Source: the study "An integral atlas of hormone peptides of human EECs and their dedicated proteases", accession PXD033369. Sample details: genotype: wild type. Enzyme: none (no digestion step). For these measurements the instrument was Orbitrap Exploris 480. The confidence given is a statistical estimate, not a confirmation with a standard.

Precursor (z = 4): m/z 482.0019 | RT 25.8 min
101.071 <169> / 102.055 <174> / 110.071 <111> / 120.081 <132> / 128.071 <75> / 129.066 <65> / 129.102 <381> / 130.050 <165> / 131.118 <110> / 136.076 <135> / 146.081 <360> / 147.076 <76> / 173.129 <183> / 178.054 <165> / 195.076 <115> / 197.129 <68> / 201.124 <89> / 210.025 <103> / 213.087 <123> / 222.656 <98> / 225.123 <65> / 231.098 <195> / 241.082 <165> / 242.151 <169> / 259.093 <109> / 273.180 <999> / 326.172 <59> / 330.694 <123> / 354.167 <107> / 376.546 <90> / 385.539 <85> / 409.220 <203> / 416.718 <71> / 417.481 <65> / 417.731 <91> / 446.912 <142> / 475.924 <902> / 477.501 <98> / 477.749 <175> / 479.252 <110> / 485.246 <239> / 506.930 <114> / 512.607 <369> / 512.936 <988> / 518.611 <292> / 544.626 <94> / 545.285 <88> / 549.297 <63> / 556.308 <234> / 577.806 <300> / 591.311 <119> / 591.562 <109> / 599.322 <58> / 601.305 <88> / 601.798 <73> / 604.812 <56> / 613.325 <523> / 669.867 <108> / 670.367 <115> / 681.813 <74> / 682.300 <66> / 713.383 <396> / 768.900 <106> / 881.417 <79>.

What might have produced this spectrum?
1. EELQSLAGKHGDDLRRT (confidence 0.99)

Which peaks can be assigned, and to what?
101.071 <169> [imm. Q] / 102.055 <174> [a1] / 110.071 <111> [imm. H] / 120.081 <132> [unassigned] / 128.071 <75> [unassigned] / 129.066 <65> [internal AG] / 129.102 <381> [unassigned] / 130.050 <165> [unassigned] / 131.118 <110> [unassigned] / 136.076 <135> [unassigned] / 146.081 <360> [unassigned] / 147.076 <76> [unassigned] / 173.129 <183> [internal SL-28] / 178.054 <165> [unassigned] / 195.076 <115> [unassigned] / 197.129 <68> [unassigned] / 201.124 <89> [internal SL] / 210.025 <103> [unassigned] / 213.087 <123> [unassigned] / 222.656 <98> [unassigned] / 225.123 <65> [unassigned] / 231.098 <195> [a2] / 241.082 <165> [b2-18] / 242.151 <169> [internal LQ] / 259.093 <109> [b2] / 273.180 <999> [y4^2] / 326.172 <59> [unassigned] / 330.694 <123> [y5^2] / 354.167 <107> [b3-18] / 376.546 <90> [unassigned] / 385.539 <85> [y10^3] / 409.220 <203> [y11^3] / 416.718 <71> [y7^2] / 417.481 <65> [y15^4] / 417.731 <91> [y15^4 isotope] / 446.912 <142> [y12^3] / 475.924 <902> [y13^3] / 477.501 <98> [precursor-18^4] / 477.749 <175> [precursor-17^4] / 479.252 <110> [unassigned] / 485.246 <239> [y8^2] / 506.930 <114> [unassigned] / 512.607 <369> [unassigned] / 512.936 <988> [unassigned] / 518.611 <292> [y14^3] / 544.626 <94> [unassigned] / 545.285 <88> [unassigned] / 549.297 <63> [y9^2] / 556.308 <234> [y15^3] / 577.806 <300> [y10^2] / 591.311 <119> [unassigned] / 591.562 <109> [unassigned] / 599.322 <58> [y16^3] / 601.305 <88> [unassigned] / 601.798 <73> [unassigned] / 604.812 <56> [y11-17^2] / 613.325 <523> [y11^2] / 669.867 <108> [y12^2] / 670.367 <115> [y12^2 isotope] / 681.813 <74> [b13-18^2] / 682.300 <66> [unassigned] / 713.383 <396> [y13^2] / 768.900 <106> [y14-17^2] / 881.417 <79> [unassigned].